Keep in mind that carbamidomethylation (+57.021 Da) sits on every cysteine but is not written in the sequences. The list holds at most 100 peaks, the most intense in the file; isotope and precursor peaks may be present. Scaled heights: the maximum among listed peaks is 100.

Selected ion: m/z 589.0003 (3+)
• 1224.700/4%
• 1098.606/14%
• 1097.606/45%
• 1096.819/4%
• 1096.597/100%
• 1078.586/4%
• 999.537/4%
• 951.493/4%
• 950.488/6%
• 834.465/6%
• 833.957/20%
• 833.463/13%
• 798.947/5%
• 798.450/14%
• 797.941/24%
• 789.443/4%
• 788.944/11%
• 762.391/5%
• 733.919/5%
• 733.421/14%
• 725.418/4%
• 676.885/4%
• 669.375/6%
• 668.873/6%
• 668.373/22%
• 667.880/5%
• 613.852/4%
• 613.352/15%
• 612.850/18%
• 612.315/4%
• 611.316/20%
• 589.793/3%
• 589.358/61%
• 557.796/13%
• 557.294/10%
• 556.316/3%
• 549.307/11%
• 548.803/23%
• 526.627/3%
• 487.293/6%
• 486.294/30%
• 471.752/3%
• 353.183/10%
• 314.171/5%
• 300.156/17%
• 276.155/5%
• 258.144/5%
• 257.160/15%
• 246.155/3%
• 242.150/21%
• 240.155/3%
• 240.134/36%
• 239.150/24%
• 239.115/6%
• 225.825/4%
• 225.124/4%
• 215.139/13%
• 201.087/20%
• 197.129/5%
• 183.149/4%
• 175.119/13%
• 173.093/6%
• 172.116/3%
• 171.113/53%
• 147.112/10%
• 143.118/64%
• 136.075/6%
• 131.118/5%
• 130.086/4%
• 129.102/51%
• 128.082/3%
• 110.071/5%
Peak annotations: 147.112 = y1; 276.155 = y2; 486.294 = y4; 999.537 = y9; 1096.597 = y10; 548.803 = y10^2+; 1224.700 = y11; 612.850 = y11^2+; 676.885 = y12^2+; 733.421 = y13^2+; 797.941 = y14^2+; 833.463 = y15^2+; 171.113 = b2; 300.156 = b3; 129.102 = y1-18; 130.086 = y1-17; 258.144 = y2-18; 725.418 = y6-17; 1078.586 = y10-18; 667.880 = y12-18^2+; 668.373 = y12-17^2+; 788.944 = y14-18^2+; 143.118 = a2; 173.093 = internal AE-28; 201.087 = internal AE; 242.150 = internal IQ; 257.160 = internal QK; 314.171 = internal AEI; 611.316 = internal PGAEQK; 172.116 = b2 isotope; 487.293 = y4 isotope; 549.307 = y10^2+ isotope; 612.315 = internal PGAEQK isotope; 613.352 = y11^2+ isotope; 613.852 = y11^2+ 2nd isotope; 668.873 = y12-17^2+ isotope; 669.375 = y12-17^2+ 2nd isotope; 733.919 = y13^2+ isotope; 789.443 = y14-18^2+ isotope; 798.450 = y14^2+ isotope; 798.947 = y14^2+ 2nd isotope; 1097.606 = y10 isotope; 1098.606 = y10 2nd isotope
Suggested sequence: VAEIQKPGAEQKPLEK (99%)
Formula: C78H133N21O25
Theoretical neutral mass: 1763.9781 Da
Error: +0.5 ppm
Matched intensity: 71%
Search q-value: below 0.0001
From protein: Succinate dehydrogenase [ubiquinone] flavoprotein subunit, mitochondrial (LOC101256641, A0A3Q7F7G5)
Residues: 456-471
Taxon: Solanum lycopersicum
Measured neutral mass: 1763.979 Da
Order not shown by the fragments: G8-K12, P13-L14

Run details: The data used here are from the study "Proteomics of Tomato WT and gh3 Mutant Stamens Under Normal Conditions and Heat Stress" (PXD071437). Source organism: Solanum lycopersicum. Experimental condition: strain: Micro-Tom; material: stamens from 10 mm floral buds. Digestion was done with trypsin. Recorded on Q Exactive.